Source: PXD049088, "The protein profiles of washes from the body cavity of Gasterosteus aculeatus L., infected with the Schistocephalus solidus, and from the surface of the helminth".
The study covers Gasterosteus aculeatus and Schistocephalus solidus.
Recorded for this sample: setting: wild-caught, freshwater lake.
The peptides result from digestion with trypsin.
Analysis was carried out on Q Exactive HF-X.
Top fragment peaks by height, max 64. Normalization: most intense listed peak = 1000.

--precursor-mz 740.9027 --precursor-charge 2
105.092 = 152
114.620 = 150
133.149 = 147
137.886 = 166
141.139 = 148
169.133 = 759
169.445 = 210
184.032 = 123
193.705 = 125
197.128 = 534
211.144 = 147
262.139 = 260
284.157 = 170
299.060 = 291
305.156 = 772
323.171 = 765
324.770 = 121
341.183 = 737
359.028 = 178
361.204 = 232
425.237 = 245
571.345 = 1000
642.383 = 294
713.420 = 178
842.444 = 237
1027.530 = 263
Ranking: {"[Delta:H(2)C(2)]-VASGLGQEAAPLVDK": 0.90}
Modifications: an acetaldehyde adduct on the N-terminus
Explained intensity: 66%
Bond coverage: 9 of 14
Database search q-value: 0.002
Observed mass: 1479.791 Da
Order not fixed by the main ion series: V1-A2, G6-E8, P11-L12, D14-K15
Explained peaks:
169.133: a2
197.128: b2
211.144: internal-PL
262.139: y2
284.157: b3
323.171: b4-18
341.183: b4
361.204: y3
425.237: internal-PLVD
571.345: y5
642.383: y6
713.420: y7
1027.530: y10